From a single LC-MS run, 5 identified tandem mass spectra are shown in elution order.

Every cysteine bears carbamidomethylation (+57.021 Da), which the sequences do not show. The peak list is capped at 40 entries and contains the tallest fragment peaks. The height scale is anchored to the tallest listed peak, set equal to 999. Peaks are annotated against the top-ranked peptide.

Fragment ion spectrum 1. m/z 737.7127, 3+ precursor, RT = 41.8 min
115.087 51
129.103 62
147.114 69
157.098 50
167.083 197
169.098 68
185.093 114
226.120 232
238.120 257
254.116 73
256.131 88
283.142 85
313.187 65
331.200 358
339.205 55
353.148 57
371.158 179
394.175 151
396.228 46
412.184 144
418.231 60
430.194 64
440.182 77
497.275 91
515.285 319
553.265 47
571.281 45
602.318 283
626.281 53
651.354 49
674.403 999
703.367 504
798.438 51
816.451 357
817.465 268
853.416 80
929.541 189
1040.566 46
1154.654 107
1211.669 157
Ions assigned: 147.114 -> y1, 331.200 -> y3, 418.231 -> y4, 515.285 -> y5, 602.318 -> y6, 703.367 -> y7, 816.451 -> y8, 929.541 -> y9, 1154.654 -> y11, 1211.669 -> y12, 430.194 -> b5, 129.103 -> y1-H2O, 313.187 -> y3-H2O, 157.098 -> y3-H2O(2+), 497.275 -> y5-H2O, 798.438 -> y8-H2O, 1040.566 -> y10-NH3, 254.116 -> b3-H2O, 412.184 -> b5-H2O, 167.083 -> int SP-H2O, 169.098 -> int AP, 185.093 -> int SP, 226.120 -> int PQ, 238.120 -> int PSA-H2O, 256.131 -> int PSA, 283.142 -> int GPQ, 339.205 -> int PQI, 371.158 -> int PASD, 396.228 -> int IGPQ
Plausible peptides:
* SSPSAPASDSIGPQILTSPSPSK | 0.99

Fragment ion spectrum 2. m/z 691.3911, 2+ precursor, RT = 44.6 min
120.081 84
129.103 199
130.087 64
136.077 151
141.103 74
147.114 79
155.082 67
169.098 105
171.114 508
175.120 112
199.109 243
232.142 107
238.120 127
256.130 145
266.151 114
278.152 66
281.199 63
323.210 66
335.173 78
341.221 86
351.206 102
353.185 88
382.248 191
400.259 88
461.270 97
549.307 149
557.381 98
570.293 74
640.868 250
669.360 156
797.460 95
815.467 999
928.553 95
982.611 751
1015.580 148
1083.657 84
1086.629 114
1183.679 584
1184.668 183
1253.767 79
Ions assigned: 147.114 -> y1, 461.270 -> y4, 815.467 -> y8, 928.553 -> y9, 1015.580 -> y10, 1086.629 -> y11, 1183.679 -> y12, 640.868 -> y13(2+), 199.109 -> b2, 129.103 -> y1-H2O, 130.087 -> y1-NH3, 797.460 -> y8-H2O, 278.152 -> b3-H2O, 549.307 -> b6-H2O, 171.114 -> a2, 141.103 -> int PA-CO, 155.082 -> int PG, 169.098 -> int PA, 238.120 -> int PAS-H2O, 256.130 -> int PAS, 266.151 -> int PPA, 353.185 -> int PPAS, 570.293 -> int PGSLTN
Plausible peptides:
* TPPASLPGSLTNVK | 0.99

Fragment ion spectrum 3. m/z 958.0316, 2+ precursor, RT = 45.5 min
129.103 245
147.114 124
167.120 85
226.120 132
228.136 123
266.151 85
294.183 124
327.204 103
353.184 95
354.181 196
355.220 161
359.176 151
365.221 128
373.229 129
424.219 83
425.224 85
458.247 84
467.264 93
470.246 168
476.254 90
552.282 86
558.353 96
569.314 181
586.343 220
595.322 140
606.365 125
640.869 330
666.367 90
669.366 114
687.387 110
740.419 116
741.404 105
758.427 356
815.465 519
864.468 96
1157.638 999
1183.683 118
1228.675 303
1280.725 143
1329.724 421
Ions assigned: 147.114 -> y1, 294.183 -> y2, 365.221 -> y3, 606.365 -> y5, 1157.638 -> y10, 1228.675 -> y11, 1329.724 -> y12, 373.229 -> b3, 586.343 -> b5, 687.387 -> b6, 758.427 -> b7, 129.103 -> y1-H2O, 476.254 -> y4-NH3, 355.220 -> b3-H2O, 470.246 -> b4-NH3, 569.314 -> b5-NH3, 740.419 -> b7-H2O, 741.404 -> b7-NH3, 226.120 -> int PQ, 228.136 -> int LN, 327.204 -> int LNV, 354.181 -> int PQQ, 359.176 -> int MLN, 424.219 -> int PTPQ, 458.247 -> int MLNV, 467.264 -> int PQQL, 552.282 -> int PTPQQ, 595.322 -> int PQQLQ
Plausible peptides:
* KMLNVTAPTPQQLQAFK | 0.99

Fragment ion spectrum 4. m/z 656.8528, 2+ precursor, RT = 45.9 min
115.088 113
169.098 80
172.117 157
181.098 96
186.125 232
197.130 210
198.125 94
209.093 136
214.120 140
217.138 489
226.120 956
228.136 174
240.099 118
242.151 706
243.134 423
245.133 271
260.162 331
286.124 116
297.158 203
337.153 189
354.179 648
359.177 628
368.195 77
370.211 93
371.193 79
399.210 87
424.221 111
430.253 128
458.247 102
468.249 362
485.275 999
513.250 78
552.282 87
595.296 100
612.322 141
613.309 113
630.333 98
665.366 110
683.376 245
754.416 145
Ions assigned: 260.162 -> y2, 485.275 -> y4, 683.376 -> y6, 754.416 -> y7, 245.133 -> b2, 359.177 -> b3, 458.247 -> b4, 630.333 -> b6, 242.151 -> y2-H2O, 243.134 -> y2-NH3, 370.211 -> y3-H2O, 371.193 -> y3-NH3, 468.249 -> y4-NH3, 665.366 -> y6-H2O, 612.322 -> b6-H2O, 613.309 -> b6-NH3, 217.138 -> a2, 430.253 -> a4, 169.098 -> int AP, 186.125 -> int NV-CO, 198.125 -> int PQ-CO, 214.120 -> int NV, 226.120 -> int PQ, 228.136 -> int LN, 354.179 -> int PQQ, 424.221 -> int PTPQ, 552.282 -> int PTPQQ
Plausible peptides:
* MLNVTAPTPQQL | 0.99

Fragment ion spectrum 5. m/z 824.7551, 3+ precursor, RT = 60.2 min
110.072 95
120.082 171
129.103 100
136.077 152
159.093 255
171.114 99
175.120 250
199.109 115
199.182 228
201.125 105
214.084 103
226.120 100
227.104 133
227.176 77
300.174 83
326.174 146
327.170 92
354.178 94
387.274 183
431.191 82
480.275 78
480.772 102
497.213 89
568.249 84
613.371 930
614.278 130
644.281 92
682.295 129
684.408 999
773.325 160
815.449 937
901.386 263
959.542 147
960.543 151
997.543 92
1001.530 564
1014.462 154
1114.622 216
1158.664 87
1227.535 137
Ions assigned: 175.120 -> y1, 387.274 -> y3, 613.371 -> y5, 684.408 -> y6, 815.449 -> y7, 1001.530 -> y8, 1114.622 -> y9, 497.213 -> b5, 644.281 -> b6, 773.325 -> b7, 901.386 -> b8, 1014.462 -> b9, 214.084 -> b3-H2O, 614.278 -> b12-H2O(2+), 199.109 -> int PE-CO, 199.182 -> int IL-CO, 201.125 -> int LS, 227.104 -> int PE, 227.176 -> int IL, 300.174 -> int LW, 326.174 -> int PEV, 110.072 -> imm H, 120.082 -> imm F, 159.093 -> imm W
Plausible peptides:
* SGSHQFEQLSGSILWMAPEVIR | 0.99

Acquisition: The sample is from Homo sapiens. Ion dissociation was performed by HCD.